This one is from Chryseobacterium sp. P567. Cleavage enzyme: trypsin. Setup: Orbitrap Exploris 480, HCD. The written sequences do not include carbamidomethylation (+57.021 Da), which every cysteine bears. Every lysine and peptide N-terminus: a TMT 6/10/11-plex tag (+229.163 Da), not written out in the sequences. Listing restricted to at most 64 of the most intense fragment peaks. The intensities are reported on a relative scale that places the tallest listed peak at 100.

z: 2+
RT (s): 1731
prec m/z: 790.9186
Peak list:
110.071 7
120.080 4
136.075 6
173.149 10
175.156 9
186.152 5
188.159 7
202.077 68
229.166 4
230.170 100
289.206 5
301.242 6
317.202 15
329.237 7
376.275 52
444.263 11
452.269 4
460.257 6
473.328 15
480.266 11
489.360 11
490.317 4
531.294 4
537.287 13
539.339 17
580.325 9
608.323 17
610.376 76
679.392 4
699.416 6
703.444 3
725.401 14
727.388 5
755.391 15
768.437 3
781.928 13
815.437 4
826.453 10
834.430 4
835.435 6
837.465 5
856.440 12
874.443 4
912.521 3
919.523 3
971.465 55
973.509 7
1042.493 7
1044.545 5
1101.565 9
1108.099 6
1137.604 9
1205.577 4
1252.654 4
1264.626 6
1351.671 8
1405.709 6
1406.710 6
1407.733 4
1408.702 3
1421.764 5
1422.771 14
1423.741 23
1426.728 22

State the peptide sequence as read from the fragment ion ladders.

Since the precursor at m/z 790.9186 has charge 2+, its neutral mass is 1579.823 Da.

Take water plus a proton (19.018) as the start and read the y series from the C-terminus:
y1 376.275: +357.257 = K(+229.16)
y2 539.339: +163.064 = Y
y3 610.376: +71.037 = A
y4 725.401: +115.025 = a mass that would fit D
y5 826.453: +101.052 = T
y6 973.509: +147.056 = F
MH+ - last y ion: 607.32 = an unread stretch

Take a proton (1.007) as the start and read the b series from the N-terminus:
b1 317.202: +316.195 = S with the terminal +229.16
b2 480.266: +163.064 = Y
b3 537.287: +57.021 = G
b4 608.323: +71.036 = A
b5 755.391: +147.068 = F
b6 856.440: +101.049 = T
b7 971.465: +115.025 = a mass that would fit D
b8 1042.493: +71.028 = A
Delta mass, final b ion to full peptide (MH+ minus water): 520.33 = a gap, perhaps K(+229.16) + Y

Combined: SYGAFT[gap 115.025]AYK. These steps give only the mass of each gap.

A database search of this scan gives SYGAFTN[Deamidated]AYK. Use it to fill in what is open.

N[Deamidated] weighs 115.027, for the gap of 115.025.
Whole peptide: calculated 1579.829 Da, measured 1579.823.

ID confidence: firm, 99%
Annotated peaks:
* 230.170 = cleaved tag
* 610.376 = y3
* 971.465 = b7
* 376.275 = y1
* 539.339 = y2
* 608.323 = b4
* 317.202 = b1
* 755.391 = b5
* 725.401 = y4
* 537.287 = b3
* 856.440 = b6
* 480.266 = b2
* 826.453 = y5
* 580.325 = a4
* 973.509 = y6
* 1042.493 = b8
* 136.075 = immonium Y
* 289.206 = a1
* 452.269 = a2
* 1205.577 = b9
* 120.080 = immonium F